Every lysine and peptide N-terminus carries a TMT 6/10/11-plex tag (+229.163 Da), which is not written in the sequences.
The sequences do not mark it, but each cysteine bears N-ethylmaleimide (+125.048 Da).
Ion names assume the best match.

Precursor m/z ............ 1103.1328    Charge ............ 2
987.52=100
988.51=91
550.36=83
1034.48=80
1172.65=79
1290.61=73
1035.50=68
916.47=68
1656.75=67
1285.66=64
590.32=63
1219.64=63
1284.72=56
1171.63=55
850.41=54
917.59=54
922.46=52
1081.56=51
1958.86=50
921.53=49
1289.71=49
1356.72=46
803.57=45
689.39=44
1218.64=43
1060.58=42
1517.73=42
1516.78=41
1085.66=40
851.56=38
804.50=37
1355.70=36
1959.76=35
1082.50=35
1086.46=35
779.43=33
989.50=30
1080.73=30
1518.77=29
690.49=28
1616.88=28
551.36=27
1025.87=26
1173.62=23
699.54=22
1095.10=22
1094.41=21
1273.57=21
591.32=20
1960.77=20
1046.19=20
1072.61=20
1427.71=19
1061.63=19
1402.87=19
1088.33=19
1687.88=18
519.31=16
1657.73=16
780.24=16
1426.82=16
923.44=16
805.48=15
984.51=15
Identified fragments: 550.36 [y3]; 779.43 [y5]; 850.41 [y6]; 921.53 [y7]; 1034.48 [y8]; 1218.64 [y10]; 1289.71 [y11]; 1402.87 [y12]; 1516.78 [y13]; 519.31 [b3]; 590.32 [b4]; 689.39 [b5]; 916.47 [b7]; 987.52 [b8]; 1171.63 [b10]; 1284.72 [b11]; 1355.70 [b12]; 1426.82 [b13]; 1072.61 [a9]; 1094.41 [precursor-H2O++]; 1095.10 [precursor-NH3++]; 551.36 [y3 iso1]; 591.32 [b4 iso1]; 780.24 [y5 iso1]; 851.56 [y6 iso1]; 1517.73 [y13 iso1]
Match: STTAVNLALALAANDSSK
Est. probability: 99%
Modifications: only the fixed ones
Molecular formula: C89[13C]8H167N23[15N]2O32
Theoretical neutral mass: 2204.2418 Da
Precursor mass error: +4.2 ppm
Bond coverage: 11 of 17
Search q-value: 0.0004
Protein match: Iron-sulfur cluster transfer protein NUBPL (Nubpl, Q9CWD8)
Residues: 82-99
Protein's organism: Mus musculus
Neutral mass: 2204.251 Da
Order not fixed by the main ion series: S1-T3, L9-A10, N14-D15, S16-K18

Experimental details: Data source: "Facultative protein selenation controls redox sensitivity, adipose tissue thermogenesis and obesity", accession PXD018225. The material is from Mus musculus. Enzyme: trypsin. Instrument used: LTQ Orbitrap Velos. Fragmentation used: CID. Fragment m/z values are accurate only to about 0.5.